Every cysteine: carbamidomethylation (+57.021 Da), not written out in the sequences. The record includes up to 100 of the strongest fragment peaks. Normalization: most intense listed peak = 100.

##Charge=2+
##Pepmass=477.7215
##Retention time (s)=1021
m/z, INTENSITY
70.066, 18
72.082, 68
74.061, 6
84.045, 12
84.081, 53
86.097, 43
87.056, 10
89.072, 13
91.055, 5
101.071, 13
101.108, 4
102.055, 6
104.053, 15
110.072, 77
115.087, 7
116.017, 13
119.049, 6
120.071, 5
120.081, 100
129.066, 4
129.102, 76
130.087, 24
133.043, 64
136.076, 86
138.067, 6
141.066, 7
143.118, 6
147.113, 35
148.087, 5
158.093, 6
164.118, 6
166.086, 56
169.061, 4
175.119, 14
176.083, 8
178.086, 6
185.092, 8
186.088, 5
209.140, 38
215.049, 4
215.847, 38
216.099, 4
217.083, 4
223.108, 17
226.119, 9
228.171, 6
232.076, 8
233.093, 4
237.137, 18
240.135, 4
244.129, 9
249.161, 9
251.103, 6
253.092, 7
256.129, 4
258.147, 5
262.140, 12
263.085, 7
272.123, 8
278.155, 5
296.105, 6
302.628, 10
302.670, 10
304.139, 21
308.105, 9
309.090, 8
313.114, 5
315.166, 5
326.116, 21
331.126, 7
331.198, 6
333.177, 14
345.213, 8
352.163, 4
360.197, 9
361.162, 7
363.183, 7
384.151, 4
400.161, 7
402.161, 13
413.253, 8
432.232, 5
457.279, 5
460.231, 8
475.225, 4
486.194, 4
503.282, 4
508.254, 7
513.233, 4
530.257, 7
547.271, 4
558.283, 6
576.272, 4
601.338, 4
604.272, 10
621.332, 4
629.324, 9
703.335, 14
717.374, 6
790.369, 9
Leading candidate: VKDTNACF - probable
Calculated monoisotopic mass: 953.4277 Da; Matched intensity: 29%; Bonds covered: 4 of 7; Protein match: Stringent starvation protein A (EmuJ_000919600, A0A068YH65); Protein positions: 230-237; Taxon: Echinococcus multilocularis; Observed mass: 953.428 Da
Explained peaks: 72.08 [Imm-V], 74.06 [Imm-T], 84.08 [Imm-K-NH3], 87.06 [Imm-N], 101.11 [Imm-K], 120.08 [Imm-F], 133.04 [Imm-C(cam)], 166.09 [y1], 228.17 [b2], 308.11 [y2-H2O], 315.17 [b6++], 326.12 [y2], 558.28 [b5], 629.32 [b6]
Likely co-fragmented peptide: HVDVGIADK (2+, m/z 477.26): 147.11 [y1], 237.14 [b2], 262.14 [y2], 333.18 [y3], 352.16 [b3], 503.28 [y5], 508.25 [b5], 621.33 [b6], 717.37 [y7]

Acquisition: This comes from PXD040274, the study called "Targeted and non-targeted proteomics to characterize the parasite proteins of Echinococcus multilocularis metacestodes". The sample analysed here came from Echinococcus multilocularis. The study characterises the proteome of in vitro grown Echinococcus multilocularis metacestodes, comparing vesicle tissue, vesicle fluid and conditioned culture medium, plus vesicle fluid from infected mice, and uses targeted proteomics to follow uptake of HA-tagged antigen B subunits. For digestion, trypsin was used. Fragmented using HCD.